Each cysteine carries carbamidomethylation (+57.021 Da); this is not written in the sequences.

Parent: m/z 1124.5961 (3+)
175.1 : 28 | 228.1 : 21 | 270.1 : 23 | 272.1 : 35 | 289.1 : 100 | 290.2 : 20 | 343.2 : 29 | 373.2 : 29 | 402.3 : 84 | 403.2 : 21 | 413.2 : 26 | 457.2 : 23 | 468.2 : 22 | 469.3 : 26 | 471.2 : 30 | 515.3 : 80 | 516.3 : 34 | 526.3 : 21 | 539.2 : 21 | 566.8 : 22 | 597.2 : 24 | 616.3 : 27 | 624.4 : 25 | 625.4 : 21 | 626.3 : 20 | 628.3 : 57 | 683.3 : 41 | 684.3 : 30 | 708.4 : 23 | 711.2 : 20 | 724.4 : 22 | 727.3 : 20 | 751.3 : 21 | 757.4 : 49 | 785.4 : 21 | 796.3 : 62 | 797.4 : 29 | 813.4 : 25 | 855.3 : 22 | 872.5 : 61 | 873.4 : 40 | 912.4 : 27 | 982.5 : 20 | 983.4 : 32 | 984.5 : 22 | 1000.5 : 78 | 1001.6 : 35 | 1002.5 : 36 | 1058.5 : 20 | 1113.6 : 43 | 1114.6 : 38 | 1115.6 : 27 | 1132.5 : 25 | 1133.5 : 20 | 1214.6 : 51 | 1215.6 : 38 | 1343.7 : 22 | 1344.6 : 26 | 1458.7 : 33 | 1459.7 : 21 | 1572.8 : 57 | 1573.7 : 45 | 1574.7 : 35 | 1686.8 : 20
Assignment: ATDLNQGIVYGVALTGLLNDETIQDELLINR
Confidence in the match: near certain
Molecular formula: C147H243N39O51
Theoretical neutral mass: 3370.7620 Da
Mass error: +1.3 ppm
Backbone bonds with an ion: 19 of 30
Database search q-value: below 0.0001
From protein: UDP-sulfoquinovose synthase (Tery_0398, Q119G0)
Protein positions: 203-233
Organism: Trichodesmium erythraeum
Order not fixed by the main ion series: A1-I8, Y10-G11, A13-L14, T15-L17
Ions assigned: 175.1 y1+; 270.1 b3-H2O+; 272.1 y2-NH3+; 289.1 y2+; 373.2 a4+; 402.3 y3+; 403.2 y3+ M+1; 515.3 y4+; 516.3 y4+ M+1; 566.8 b11++; 616.3 b12++; 628.3 y5+; 683.3 b7-NH3+; 708.4 b14++; 757.4 y6+; 785.4 a8+; 796.3 b8-NH3+; 797.4 b8-NH3+ M+1; 813.4 b8+; 872.5 y7+; 873.4 y7+ M+1; 912.4 b9+; 982.5 y8-H2O+; 983.4 y8-NH3+; 984.5 y8-NH3+ M+1; 1000.5 y8+; 1001.6 y8+ M+1; 1058.5 b10-NH3+; 1113.6 y9+; 1114.6 y9+ M+1; 1132.5 b11+; 1133.5 b11+ M+1; 1214.6 y10+; 1215.6 y10+ M+1; 1343.7 y11+; 1458.7 y12+; 1459.7 y12+ M+1; 1572.8 y13+; 1573.7 y13+ M+1; 1686.8 b17+

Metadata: Taxon: Trichodesmium erythraeum IMS101. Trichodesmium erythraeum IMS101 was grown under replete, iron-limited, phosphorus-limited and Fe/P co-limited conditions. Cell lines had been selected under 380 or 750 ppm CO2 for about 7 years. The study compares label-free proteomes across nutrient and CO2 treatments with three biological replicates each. Cleaved with trypsin. Acquired on Orbitrap Fusion. MS2 resolution: low (0.5 m/z tolerance).